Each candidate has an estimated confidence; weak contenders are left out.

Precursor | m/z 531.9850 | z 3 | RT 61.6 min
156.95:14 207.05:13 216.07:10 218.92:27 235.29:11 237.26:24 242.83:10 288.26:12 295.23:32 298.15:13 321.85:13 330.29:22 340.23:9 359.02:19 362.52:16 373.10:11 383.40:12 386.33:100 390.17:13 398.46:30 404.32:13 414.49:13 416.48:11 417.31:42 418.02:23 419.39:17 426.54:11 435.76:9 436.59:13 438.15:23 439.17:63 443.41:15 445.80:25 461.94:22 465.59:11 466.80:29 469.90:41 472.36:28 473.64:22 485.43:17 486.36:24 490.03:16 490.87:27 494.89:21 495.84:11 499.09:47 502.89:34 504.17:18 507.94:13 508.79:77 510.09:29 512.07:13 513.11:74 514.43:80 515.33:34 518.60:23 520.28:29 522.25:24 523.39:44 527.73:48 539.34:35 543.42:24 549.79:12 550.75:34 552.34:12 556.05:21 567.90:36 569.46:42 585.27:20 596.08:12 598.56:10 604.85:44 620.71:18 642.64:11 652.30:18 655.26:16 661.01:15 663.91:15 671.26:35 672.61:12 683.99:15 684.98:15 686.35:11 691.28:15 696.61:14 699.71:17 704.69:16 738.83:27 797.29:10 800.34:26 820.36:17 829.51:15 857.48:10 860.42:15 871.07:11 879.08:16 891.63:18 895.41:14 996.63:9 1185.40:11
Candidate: KSENLLPITVLPNR (prob. 90%)
Mods: none | Intensity explained: 12% | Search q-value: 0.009 | From protein: Exophilin-5 (EXPH5, Q8NEV8) | Location: 1668-1681 | Organism: Homo sapiens | Measured neutral mass: 1592.933 Da | Residues the ladder does not order: K1-S2, E3-L5, L6-I8, V10-L11, P12-R14
Marked peaks:
| m/z | ion |
|---|---|
| 216.07 | b2 |
| 386.33 | y3 |
| 499.09 | b9++ or y4 |
| 512.07 | y9++ |
| 539.34 | b10-H2O++ |
| 598.56 | y5 |
| 604.85 | b11++ |
| 895.41 | b8 |
| 996.63 | b9 |

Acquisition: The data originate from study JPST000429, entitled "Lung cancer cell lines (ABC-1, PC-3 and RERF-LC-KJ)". The sample is from Homo sapiens. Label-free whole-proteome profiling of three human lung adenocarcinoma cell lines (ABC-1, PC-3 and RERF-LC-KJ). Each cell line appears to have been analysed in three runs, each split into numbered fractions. Sample details: strain: ABC-1; material: cells; health: lung adenocarcinoma. Protease used: trypsin. Fragment spectra were generated by CID and measured on LTQ Orbitrap. Fragments were measured at unit resolution, so match them within 0.5 m/z.